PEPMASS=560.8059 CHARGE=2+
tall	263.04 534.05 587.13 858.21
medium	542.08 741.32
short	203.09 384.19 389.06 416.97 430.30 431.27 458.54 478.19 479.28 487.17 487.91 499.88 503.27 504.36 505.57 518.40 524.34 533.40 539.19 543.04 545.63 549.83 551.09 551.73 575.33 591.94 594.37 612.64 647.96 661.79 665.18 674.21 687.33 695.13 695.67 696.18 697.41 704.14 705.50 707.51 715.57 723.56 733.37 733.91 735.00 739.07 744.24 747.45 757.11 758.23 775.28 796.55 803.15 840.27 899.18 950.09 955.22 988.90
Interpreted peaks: y2+ +PF at 263.04; y5+ +DGV at 534.05; y7+ +GI at 704.14; y8+ +V at 803.15; b4+ at 416.97; b6+ +GI at 587.13; b9+ +DGV at 858.21; b8-H2O+ at 741.32; b9-H2O+ at 840.27; a4+ at 389.06; parent-H2O++ at 551.73
Candidate: VAFVGIDGVPF
Confidence in the match: 98%
PTMs: none
Calculated monoisotopic mass: 1119.5964 Da
Explained intensity: 73%
Bond coverage: 4 of 10
Cleavage: one end was not made by the enzyme

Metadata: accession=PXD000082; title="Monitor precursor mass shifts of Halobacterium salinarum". Species in the dataset: Halobacterium salinarum and Homo sapiens. Sample details: strain: NRC-1; material: gas vesicle-depleted cell lysate; medium: complex Halobacterium medium with trace metals (CM+). Protein digestion was performed with trypsin. Tandem mass spectra were obtained on LTQ Orbitrap by means of CID fragmentation. MS2 resolution: low (0.5 m/z tolerance).